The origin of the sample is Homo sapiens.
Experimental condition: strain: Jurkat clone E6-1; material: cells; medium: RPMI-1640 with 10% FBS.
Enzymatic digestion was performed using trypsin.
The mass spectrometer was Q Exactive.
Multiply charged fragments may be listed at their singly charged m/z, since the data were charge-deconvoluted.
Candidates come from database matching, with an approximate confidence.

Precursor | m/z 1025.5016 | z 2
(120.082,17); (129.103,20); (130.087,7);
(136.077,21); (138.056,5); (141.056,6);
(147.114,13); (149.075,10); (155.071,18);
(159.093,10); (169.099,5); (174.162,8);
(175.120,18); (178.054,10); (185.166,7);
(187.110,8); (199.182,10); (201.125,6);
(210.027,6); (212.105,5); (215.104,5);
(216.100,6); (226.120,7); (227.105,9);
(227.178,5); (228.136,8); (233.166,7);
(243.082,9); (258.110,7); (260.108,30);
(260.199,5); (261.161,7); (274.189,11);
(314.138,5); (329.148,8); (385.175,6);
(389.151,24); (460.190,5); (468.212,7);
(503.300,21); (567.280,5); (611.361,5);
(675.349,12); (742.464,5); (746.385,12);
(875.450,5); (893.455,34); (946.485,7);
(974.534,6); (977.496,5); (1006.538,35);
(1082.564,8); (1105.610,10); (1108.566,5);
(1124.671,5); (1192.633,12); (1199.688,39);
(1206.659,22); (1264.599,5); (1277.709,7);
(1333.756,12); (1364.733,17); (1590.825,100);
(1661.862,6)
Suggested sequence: MQEAPESATVIFAGDTNLR (99%)
Calculated monoisotopic mass: 2048.9837 Da | Matched intensity: 58% | Cleavages seen: 12 of 18 | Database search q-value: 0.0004 | Protein match: Tyrosyl-DNA phosphodiesterase 2 (TDP2, O95551) | Residues: 248-266 | Organism: Homo sapiens | Measured neutral mass: 2048.989 Da | Residues the ladder does not order: M1-Q2, P5-E6, S7-A8, G14-D15, T16-L18
Fragment ions: 175.120 = y1, 503.300 = y4, 675.349 = y6, 746.385 = y7, 893.455 = y8, 1006.538 = y9, 1105.610 = y10, 1206.659 = y11, 1364.733 = y13, 1590.825 = y15, 1661.862 = y16, 260.108 = b2, 389.151 = b3, 460.190 = b4, 875.450 = y8-H2O, 243.082 = b2-NH3, 169.099 = internal AP, 201.125 = internal TV, 216.100 = internal TN, 227.105 = internal PE, 228.136 = internal NL, 233.166 = internal IF-CO, 258.110 = internal QE, 261.161 = internal IF, 314.138 = internal PES, 329.148 = internal QEA, 385.175 = internal APES, 120.082 = imm. F